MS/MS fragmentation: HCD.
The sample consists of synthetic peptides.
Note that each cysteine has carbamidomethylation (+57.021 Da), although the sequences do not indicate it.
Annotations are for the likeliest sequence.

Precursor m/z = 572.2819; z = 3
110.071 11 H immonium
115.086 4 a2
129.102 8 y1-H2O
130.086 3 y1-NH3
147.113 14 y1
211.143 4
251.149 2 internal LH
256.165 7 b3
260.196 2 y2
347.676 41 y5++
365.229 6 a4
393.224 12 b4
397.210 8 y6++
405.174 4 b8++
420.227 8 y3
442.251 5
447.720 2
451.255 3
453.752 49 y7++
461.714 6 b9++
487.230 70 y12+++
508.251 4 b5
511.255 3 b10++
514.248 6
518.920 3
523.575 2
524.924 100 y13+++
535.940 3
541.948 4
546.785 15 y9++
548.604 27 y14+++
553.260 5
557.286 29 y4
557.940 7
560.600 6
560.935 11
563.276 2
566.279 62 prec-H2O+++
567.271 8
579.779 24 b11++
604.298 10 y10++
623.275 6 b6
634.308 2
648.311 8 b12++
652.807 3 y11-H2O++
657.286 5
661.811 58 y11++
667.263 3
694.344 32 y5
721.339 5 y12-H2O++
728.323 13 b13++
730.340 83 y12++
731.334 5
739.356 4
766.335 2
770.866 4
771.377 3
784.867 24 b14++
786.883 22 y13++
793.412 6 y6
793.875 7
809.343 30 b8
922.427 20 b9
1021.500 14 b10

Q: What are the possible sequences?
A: AALHDDADLVHHCIK
Estimated probability: 99%